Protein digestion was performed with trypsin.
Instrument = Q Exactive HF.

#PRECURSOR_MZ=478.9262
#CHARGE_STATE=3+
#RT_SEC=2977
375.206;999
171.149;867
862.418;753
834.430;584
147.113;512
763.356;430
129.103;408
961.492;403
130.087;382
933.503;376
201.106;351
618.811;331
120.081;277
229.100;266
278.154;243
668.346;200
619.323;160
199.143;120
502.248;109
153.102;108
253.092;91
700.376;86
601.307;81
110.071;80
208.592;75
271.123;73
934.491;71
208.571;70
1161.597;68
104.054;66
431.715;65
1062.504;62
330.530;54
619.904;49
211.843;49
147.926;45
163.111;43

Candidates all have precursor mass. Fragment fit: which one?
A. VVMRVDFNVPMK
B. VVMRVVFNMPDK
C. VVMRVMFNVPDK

A, that is, VVMRVDFNVPMK.

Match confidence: 0.99
Peak labels:
- 375.206: y3
- 171.149: a2
- 147.113: y1
- 129.103: y1-H2O
- 961.492: b8
- 130.087: y1-NH3
- 201.106: int(PM-CO)
- 618.811: y10++
- 120.081: F immonium
- 229.100: int(PM)
- 278.154: y2
- 668.346: y11++
- 199.143: b2
- 700.376: b6
- 104.054: M immonium